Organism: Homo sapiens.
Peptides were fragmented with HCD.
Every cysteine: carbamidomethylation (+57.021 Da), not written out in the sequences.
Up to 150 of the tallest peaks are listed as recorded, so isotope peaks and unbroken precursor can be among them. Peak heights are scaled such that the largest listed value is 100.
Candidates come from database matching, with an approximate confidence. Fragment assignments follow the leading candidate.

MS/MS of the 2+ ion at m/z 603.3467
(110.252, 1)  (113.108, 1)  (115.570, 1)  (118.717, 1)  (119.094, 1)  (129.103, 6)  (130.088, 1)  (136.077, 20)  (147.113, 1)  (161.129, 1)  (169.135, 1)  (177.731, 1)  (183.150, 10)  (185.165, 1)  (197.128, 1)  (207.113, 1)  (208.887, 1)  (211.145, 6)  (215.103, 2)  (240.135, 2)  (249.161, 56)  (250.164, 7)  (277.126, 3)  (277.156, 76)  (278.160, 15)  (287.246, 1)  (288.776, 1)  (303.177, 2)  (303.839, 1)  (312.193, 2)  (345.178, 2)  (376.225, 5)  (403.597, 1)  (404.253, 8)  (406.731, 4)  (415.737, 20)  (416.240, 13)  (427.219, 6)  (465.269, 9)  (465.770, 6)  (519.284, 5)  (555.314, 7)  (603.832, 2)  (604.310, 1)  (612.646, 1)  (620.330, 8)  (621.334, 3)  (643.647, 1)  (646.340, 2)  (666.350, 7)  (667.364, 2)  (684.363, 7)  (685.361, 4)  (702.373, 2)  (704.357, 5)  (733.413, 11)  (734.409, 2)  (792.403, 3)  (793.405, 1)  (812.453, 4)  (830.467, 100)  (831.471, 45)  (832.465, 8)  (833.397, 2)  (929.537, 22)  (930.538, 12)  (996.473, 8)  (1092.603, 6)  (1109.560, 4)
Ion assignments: 129.10 y1-H2O, 130.09 y1-NH3, 136.08 immonium Y, 147.11 y1, 169.14 int. VP-CO, 183.15 int. PL-CO, 197.13 int. VP, 211.15 int. PL, 249.16 a2, 250.16 a2 M+1, 277.16 b2, 278.16 b2 M+1, 312.19 int. PLT, 345.18 int. TDK, 376.23 b3, 404.25 y3, 406.73 y7-H2O^2, 415.74 y7^2, 416.24 y7^2 M+1, 427.22 int. PLTD, 465.27 y8^2, 465.77 y8^2 M+1, 519.28 y4, 555.31 int. PLTDK, 620.33 y5, 621.33 y5 M+1, 684.36 int. PLTDKE, 685.36 int. PLTDKE M+1, 733.41 y6, 812.45 y7-H2O, 830.47 y7, 831.47 y7 M+1, 929.54 y8, 930.54 y8 M+1, 1092.60 y9
Matches:
1. IYVPLTDKEK (near certain, 99%)
Theoretical neutral mass: 1204.6703 Da; Precursor error: +7.1 ppm; Explained intensity: 88%; Backbone bonds with an ion: 8 of 9; Source protein: Protein-L-isoaspartate(D-aspartate) O-methyltransferase (PCMT1, P22061); Position in protein: 212-221; Protein's organism: Homo sapiens; Measured neutral mass: 1204.679 Da; Stretches of unproven order: K8-E9